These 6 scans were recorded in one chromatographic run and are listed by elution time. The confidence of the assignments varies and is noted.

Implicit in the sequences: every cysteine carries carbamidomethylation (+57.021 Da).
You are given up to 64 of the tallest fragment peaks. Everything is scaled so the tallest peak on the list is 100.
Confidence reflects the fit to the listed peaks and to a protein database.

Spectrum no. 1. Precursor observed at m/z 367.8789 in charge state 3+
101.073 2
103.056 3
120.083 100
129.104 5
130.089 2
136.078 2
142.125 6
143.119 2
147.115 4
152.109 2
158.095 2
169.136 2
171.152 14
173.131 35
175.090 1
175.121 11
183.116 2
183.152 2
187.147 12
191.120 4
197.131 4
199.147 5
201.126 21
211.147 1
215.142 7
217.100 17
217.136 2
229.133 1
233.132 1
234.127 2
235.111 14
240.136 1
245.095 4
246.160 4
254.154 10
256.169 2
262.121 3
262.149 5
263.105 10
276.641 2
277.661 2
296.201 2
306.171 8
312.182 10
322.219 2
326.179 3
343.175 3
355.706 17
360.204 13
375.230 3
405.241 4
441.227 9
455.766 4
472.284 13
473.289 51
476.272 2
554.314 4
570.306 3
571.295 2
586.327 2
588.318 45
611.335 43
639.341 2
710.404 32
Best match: no peptide assigned

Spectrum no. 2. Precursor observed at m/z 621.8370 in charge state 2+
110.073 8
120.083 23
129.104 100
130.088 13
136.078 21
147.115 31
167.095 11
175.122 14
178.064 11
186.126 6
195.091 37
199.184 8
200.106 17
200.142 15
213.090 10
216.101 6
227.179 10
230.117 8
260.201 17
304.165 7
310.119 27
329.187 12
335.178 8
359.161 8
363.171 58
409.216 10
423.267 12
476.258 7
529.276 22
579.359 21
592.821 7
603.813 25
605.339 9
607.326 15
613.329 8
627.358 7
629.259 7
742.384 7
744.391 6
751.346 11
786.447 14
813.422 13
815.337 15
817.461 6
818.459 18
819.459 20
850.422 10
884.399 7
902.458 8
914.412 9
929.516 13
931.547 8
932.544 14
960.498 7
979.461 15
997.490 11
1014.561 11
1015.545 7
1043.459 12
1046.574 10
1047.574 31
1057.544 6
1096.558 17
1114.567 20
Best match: KGPFADDH(ox)LVK
Match confidence: moderate
Alternative assignments: -
What each peak is:
110.073 8 imm H
120.083 23 imm F
129.104 100 y1-18
130.088 13 y1-17
136.078 21 unassigned
147.115 31 y1
167.095 11 unassigned
175.122 14 unassigned
178.064 11 unassigned
186.126 6 b2
195.091 37 unassigned
199.184 8 unassigned
200.106 17 unassigned
200.142 15 unassigned
213.090 10 unassigned
216.101 6 unassigned
227.179 10 unassigned
230.117 8 unassigned
260.201 17 unassigned
304.165 7 unassigned
310.119 27 unassigned
329.187 12 unassigned
335.178 8 unassigned
359.161 8 unassigned
363.171 58 unassigned
409.216 10 unassigned
423.267 12 unassigned
476.258 7 unassigned
529.276 22 y9^2
579.359 21 unassigned
592.821 7 unassigned
603.813 25 unassigned
605.339 9 unassigned
607.326 15 unassigned
613.329 8 precursor-17^2
627.358 7 y5
629.259 7 unassigned
742.384 7 y6
744.391 6 unassigned
751.346 11 unassigned
786.447 14 unassigned
813.422 13 y7
815.337 15 unassigned
817.461 6 unassigned
818.459 18 unassigned
819.459 20 unassigned
850.422 10 unassigned
884.399 7 b8
902.458 8 unassigned
914.412 9 unassigned
929.516 13 unassigned
931.547 8 unassigned
932.544 14 unassigned
960.498 7 y8
979.461 15 unassigned
997.490 11 b9
1014.561 11 unassigned
1015.545 7 unassigned
1043.459 12 unassigned
1046.574 10 unassigned
1047.574 31 unassigned
1057.544 6 y9
1096.558 17 b10
1114.567 20 y10

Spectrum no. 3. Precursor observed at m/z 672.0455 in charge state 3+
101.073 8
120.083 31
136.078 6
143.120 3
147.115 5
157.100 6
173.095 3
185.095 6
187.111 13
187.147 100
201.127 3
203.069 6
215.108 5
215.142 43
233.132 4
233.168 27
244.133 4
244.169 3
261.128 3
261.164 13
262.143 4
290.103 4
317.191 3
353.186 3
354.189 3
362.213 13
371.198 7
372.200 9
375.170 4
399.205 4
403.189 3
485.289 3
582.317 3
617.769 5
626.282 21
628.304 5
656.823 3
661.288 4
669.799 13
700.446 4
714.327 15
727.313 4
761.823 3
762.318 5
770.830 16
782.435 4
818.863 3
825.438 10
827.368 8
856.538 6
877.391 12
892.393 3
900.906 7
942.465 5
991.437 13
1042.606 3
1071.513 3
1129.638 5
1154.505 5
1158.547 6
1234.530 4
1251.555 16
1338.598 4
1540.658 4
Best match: NVSITRDVSGEGVQQALLK
Match confidence: low
Alternative assignments: -
What each peak is:
101.073 8 imm Q
120.083 31 unassigned
136.078 6 unassigned
143.120 3 unassigned
147.115 5 y1
157.100 6 unassigned
173.095 3 unassigned
185.095 6 unassigned
187.111 13 unassigned
187.147 100 y3^2
201.127 3 unassigned
203.069 6 unassigned
215.108 5 unassigned
215.142 43 unassigned
233.132 4 unassigned
233.168 27 unassigned
244.133 4 VSG internal
244.169 3 unassigned
261.128 3 unassigned
261.164 13 unassigned
262.143 4 unassigned
290.103 4 unassigned
317.191 3 unassigned
353.186 3 unassigned
354.189 3 unassigned
362.213 13 unassigned
371.198 7 unassigned
372.200 9 unassigned
375.170 4 unassigned
399.205 4 unassigned
403.189 3 unassigned
485.289 3 unassigned
582.317 3 unassigned
617.769 5 unassigned
626.282 21 unassigned
628.304 5 unassigned
656.823 3 unassigned
661.288 4 unassigned
669.799 13 unassigned
700.446 4 y6
714.327 15 unassigned
727.313 4 unassigned
761.823 3 unassigned
762.318 5 unassigned
770.830 16 unassigned
782.435 4 unassigned
818.863 3 unassigned
825.438 10 unassigned
827.368 8 unassigned
856.538 6 y8
877.391 12 unassigned
892.393 3 unassigned
900.906 7 unassigned
942.465 5 unassigned
991.437 13 unassigned
1042.606 3 y10
1071.513 3 unassigned
1129.638 5 y11
1154.505 5 unassigned
1158.547 6 unassigned
1234.530 4 unassigned
1251.555 16 unassigned
1338.598 4 unassigned
1540.658 4 unassigned

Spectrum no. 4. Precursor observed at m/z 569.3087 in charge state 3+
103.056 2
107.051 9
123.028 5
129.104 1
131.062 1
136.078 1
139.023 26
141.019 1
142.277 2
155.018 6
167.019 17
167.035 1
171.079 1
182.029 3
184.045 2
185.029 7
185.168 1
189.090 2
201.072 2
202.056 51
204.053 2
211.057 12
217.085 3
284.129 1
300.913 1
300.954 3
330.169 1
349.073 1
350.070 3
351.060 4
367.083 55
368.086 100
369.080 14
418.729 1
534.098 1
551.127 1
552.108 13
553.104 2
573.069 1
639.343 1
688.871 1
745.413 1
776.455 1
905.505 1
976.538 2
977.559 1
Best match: TDLVN(deam)SVAEATELSKK
Match confidence: high
Alternative assignments: -
Error: +15.3 ppm | Matched intensity: 4% | Order not fixed by the main ion series: T1-D2, N5-V7, A10-K16
What each peak is:
103.056 2 unassigned
107.051 9 unassigned
123.028 5 unassigned
129.104 1 y1-18
131.062 1 unassigned
136.078 1 unassigned
139.023 26 unassigned
141.019 1 unassigned
142.277 2 unassigned
155.018 6 unassigned
167.019 17 unassigned
167.035 1 unassigned
171.079 1 unassigned
182.029 3 unassigned
184.045 2 unassigned
185.029 7 unassigned
185.168 1 unassigned
189.090 2 a2
201.072 2 unassigned
202.056 51 unassigned
204.053 2 unassigned
211.057 12 unassigned
217.085 3 b2
284.129 1 unassigned
300.913 1 unassigned
300.954 3 unassigned
330.169 1 b3
349.073 1 unassigned
350.070 3 unassigned
351.060 4 unassigned
367.083 55 unassigned
368.086 100 unassigned
369.080 14 unassigned
418.729 1 unassigned
534.098 1 unassigned
551.127 1 unassigned
552.108 13 unassigned
553.104 2 unassigned
573.069 1 unassigned
639.343 1 y12^2
688.871 1 y13^2
745.413 1 y14^2
776.455 1 y7
905.505 1 y8
976.538 2 y9
977.559 1 unassigned

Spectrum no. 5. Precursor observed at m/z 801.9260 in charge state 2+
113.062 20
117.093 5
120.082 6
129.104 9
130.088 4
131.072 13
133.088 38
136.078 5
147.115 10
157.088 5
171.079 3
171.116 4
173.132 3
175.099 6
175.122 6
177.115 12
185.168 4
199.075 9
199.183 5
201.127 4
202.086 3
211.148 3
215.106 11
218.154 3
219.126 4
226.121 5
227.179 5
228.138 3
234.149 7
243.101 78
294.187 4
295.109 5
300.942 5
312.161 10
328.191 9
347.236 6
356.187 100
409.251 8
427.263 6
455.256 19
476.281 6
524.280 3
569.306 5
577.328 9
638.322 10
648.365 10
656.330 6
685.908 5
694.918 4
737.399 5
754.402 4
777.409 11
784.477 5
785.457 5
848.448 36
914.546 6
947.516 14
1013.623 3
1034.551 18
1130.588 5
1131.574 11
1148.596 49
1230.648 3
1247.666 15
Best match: (+26)-TDLVNSVAEATELSK
Match confidence: high
Alternative assignments: -
Error: +14.1 ppm | Matched intensity: 68% | Order not fixed by the main ion series: T1-D2
What each peak is:
113.062 20 unassigned
117.093 5 unassigned
120.082 6 unassigned
129.104 9 y1-18
130.088 4 y1-17
131.072 13 unassigned
133.088 38 unassigned
136.078 5 unassigned
147.115 10 y1
157.088 5 unassigned
171.079 3 unassigned
171.116 4 VA internal
173.132 3 LS-28 internal
175.099 6 unassigned
175.122 6 unassigned
177.115 12 unassigned
185.168 4 unassigned
199.075 9 unassigned
199.183 5 unassigned
201.127 4 LS internal
202.086 3 NS internal
211.148 3 unassigned
215.106 11 a2
218.154 3 unassigned
219.126 4 unassigned
226.121 5 unassigned
227.179 5 unassigned
228.138 3 unassigned
234.149 7 y2
243.101 78 b2
294.187 4 unassigned
295.109 5 unassigned
300.942 5 unassigned
312.161 10 unassigned
328.191 9 a3
347.236 6 y3
356.187 100 b3
409.251 8 unassigned
427.263 6 a4
455.256 19 b4
476.281 6 y4
524.280 3 unassigned
569.306 5 b5
577.328 9 y5
638.322 10 b6-18
648.365 10 y6
656.330 6 b6
685.908 5 unassigned
694.918 4 unassigned
737.399 5 b7-18
754.402 4 unassigned
777.409 11 y7
784.477 5 unassigned
785.457 5 unassigned
848.448 36 y8
914.546 6 unassigned
947.516 14 y9
1013.623 3 unassigned
1034.551 18 y10
1130.588 5 y11-18
1131.574 11 y11-17
1148.596 49 y11
1230.648 3 y12-17
1247.666 15 y12

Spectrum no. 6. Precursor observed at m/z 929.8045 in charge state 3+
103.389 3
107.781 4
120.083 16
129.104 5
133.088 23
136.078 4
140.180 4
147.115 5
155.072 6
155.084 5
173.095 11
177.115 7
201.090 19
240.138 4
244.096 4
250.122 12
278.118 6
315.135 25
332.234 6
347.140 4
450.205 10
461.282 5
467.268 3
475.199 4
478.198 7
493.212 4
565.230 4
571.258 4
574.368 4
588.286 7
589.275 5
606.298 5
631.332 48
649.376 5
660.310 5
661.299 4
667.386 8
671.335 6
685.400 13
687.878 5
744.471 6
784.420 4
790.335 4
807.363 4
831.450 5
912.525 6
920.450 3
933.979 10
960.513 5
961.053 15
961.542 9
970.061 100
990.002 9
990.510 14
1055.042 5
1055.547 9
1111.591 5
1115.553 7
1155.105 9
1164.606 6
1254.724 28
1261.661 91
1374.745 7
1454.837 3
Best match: AENYSLELGSNSFIPGFEEQLEGKK via the M+1 peak
Match confidence: very high
Alternative assignments: -
Matched intensity: 54% | Order not fixed by the main ion series: A1-E2, G9-F13, G16-F17, E18-Q20, G23-K24
What each peak is:
103.389 3 unassigned
107.781 4 unassigned
120.083 16 imm F
129.104 5 y1-18
133.088 23 unassigned
136.078 4 imm Y
140.180 4 unassigned
147.115 5 y1
155.072 6 unassigned
155.084 5 PG internal
173.095 11 a2
177.115 7 unassigned
201.090 19 b2
240.138 4 unassigned
244.096 4 EN internal
250.122 12 NY-28 internal
278.118 6 NY internal
315.135 25 b3
332.234 6 y3
347.140 4 unassigned
450.205 10 a4
461.282 5 y4
467.268 3 unassigned
475.199 4 unassigned
478.198 7 b4
493.212 4 unassigned
565.230 4 b5
571.258 4 unassigned
574.368 4 y5
588.286 7 unassigned
589.275 5 unassigned
606.298 5 unassigned
631.332 48 y11^2
649.376 5 unassigned
660.310 5 b6-18
661.299 4 unassigned
667.386 8 unassigned
671.335 6 unassigned
685.400 13 y6-17
687.878 5 y12^2
744.471 6 unassigned
784.420 4 unassigned
790.335 4 b7-17
807.363 4 b7
831.450 5 unassigned
912.525 6 unassigned
920.450 3 b8
933.979 10 y17^2
960.513 5 y8
961.053 15 unassigned
961.542 9 unassigned
970.061 100 unassigned
990.002 9 unassigned
990.510 14 unassigned
1055.042 5 y19^2
1055.547 9 y19^2+i
1111.591 5 y20^2
1115.553 7 unassigned
1155.105 9 y21^2
1164.606 6 y10
1254.724 28 unassigned
1261.661 91 y11
1374.745 7 y12
1454.837 3 unassigned

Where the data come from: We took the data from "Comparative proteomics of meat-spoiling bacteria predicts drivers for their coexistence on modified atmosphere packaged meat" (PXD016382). Conditions of this sample: material: bacterial cells; medium: meat simulation medium; time: exponential growth phase. Digested with trypsin. Which instrument and fragmentation? Q Exactive HF-X and HCD.